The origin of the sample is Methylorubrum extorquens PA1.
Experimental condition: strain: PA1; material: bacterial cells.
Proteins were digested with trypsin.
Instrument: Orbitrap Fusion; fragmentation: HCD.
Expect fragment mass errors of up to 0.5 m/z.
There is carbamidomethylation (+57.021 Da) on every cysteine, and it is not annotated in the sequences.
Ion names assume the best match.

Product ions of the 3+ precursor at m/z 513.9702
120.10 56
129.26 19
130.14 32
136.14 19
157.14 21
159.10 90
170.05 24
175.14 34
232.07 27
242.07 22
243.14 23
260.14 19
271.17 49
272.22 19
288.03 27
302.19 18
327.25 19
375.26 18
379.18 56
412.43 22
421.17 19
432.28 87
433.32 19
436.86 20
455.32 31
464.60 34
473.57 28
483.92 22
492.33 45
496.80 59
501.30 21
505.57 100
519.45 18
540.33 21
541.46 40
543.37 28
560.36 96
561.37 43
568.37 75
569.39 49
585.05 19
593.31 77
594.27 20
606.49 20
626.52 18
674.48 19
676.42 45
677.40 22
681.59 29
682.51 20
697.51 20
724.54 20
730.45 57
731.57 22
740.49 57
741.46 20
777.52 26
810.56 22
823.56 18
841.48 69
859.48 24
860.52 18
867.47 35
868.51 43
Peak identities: 157.14 [y1-H2O] | 175.14 [y1] | 327.25 [b3] | 375.26 [y3] | 432.28 [y4] | 433.32 [y4 isotope] | 455.32 [b5] | 543.37 [y10^2 or y5-NH3] | 560.36 [y5] | 561.37 [y5 isotope] | 568.37 [b6] | 674.48 [b14-H2O^2] | 681.59 [b7] | 730.45 [y7] | 731.57 [y7 isotope] | 810.56 [b8] | 859.48 [y8] | 867.47 [b9]
Likeliest peptide: GRLGALIEGIQGSLR
Estimated probability: 99%
Modifications: none
Error: -0.3 ppm
Backbone bonds with an ion: 10 of 14
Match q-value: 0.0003
Measured neutral mass: 1538.889 Da
Residues the ladder does not order: G1-L3, G4-A5, S13-L14